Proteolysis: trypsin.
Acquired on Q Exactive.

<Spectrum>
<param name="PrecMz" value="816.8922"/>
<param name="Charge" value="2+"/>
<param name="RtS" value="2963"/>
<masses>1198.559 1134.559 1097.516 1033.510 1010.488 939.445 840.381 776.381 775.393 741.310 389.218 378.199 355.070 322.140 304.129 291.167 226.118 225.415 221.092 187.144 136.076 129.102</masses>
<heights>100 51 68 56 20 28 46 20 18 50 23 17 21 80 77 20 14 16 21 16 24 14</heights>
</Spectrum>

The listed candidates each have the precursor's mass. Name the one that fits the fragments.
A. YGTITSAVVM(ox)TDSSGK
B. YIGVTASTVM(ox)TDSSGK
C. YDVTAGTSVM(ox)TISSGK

Best fit: A

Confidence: firm
Labelled peaks: y(12) at 1198.559, b(3) at 322.140, b(3)-H2O at 304.129, y(11) at 1097.516, y(11)-CH4SO at 1033.510, y(12)-CH4SO at 1134.559, y(7) at 741.310, y(8) at 840.381, y(9) at 939.445, Y immonium at 136.076, b(2) at 221.092, y(8)-CH4SO at 776.381, y(10) at 1010.488, y(3) at 291.167, b(8)-H2O at 775.393, y(4) at 378.199, y(1)-H2O at 129.102